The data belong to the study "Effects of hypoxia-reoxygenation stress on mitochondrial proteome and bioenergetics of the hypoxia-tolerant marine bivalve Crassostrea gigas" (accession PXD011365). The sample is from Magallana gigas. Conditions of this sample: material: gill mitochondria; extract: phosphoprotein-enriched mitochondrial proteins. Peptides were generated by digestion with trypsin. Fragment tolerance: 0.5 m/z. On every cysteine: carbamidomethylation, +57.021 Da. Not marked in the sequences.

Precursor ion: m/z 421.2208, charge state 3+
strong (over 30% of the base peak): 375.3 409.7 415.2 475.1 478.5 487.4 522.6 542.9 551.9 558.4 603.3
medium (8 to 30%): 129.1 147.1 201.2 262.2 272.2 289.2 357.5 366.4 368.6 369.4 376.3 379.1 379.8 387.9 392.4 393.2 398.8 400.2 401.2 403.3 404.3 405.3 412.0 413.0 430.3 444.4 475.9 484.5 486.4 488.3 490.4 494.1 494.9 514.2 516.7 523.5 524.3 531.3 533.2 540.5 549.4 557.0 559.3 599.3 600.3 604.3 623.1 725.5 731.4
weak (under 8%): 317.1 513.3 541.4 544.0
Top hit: CQELKDILDK [99%]
Calculated monoisotopic mass: 1260.6384 Da
Precursor mass error: +1.7 ppm
Precursor neutral mass: 1260.641 Da
Residues the ladder does not order: C1-Q2, E3-L4
Peak labels:
* 415.2 = precursor-H2O³⁺
* 603.3 = y(5)
* 375.3 = y(3)
* 558.4 = b(9)²⁺
* 487.4 = y(8)²⁺
* 400.2 = b(3)-H2O
* 289.2 = b(2)
* 387.9 = b(6)²⁺
* 604.3 = y(5) M+1
* 366.4 = y(6)²⁺
* 531.3 = b(4)
* 129.1 = y(1)-H2O
* 444.4 = b(7)²⁺
* 376.3 = y(3) M+1
* 147.1 = y(1)
* 262.2 = y(2)
* 514.2 = b(4)-NH3
* 513.3 = b(4)-H2O